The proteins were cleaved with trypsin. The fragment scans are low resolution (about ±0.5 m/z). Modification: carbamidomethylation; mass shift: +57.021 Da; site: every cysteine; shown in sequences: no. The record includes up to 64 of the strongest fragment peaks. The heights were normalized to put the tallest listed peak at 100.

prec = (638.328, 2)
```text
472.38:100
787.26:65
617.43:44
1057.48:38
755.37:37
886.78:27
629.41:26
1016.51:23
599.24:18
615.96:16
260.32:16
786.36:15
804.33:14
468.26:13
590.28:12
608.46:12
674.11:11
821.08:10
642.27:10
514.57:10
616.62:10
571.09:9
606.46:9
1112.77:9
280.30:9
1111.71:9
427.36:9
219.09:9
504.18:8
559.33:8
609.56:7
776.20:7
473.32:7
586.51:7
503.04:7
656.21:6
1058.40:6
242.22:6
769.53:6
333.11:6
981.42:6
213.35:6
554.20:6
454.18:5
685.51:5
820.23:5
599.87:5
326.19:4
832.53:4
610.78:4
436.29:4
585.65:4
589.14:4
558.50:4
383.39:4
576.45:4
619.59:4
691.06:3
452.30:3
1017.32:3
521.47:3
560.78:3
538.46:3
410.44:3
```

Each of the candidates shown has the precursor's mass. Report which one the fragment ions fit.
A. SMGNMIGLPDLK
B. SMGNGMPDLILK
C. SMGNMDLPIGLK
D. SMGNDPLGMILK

A, sequence SMGNMIGLPDLK. The matched b and y ions number 12 for A, 5 for B, 7 for C and 7 for D.

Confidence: 99%
Peak labels:
m/z 260.32: y2+
m/z 472.38: y4+
m/z 642.27: y6+
m/z 755.37: y7+
m/z 1057.48: y10+
m/z 219.09: b2+
m/z 804.33: b8+
m/z 1016.51: b10+
m/z 242.22: y2-H2O+
m/z 454.18: y4-H2O+
m/z 503.04: b5-H2O+
m/z 504.18: b5-NH3+
m/z 786.36: b8-H2O+
m/z 787.26: b8-NH3+
m/z 1111.71: b11-H2O+
m/z 629.41: prec-H2O++
m/z 473.32: y4+ M+1
m/z 1017.32: b10+ M+1
m/z 1058.40: y10+ M+1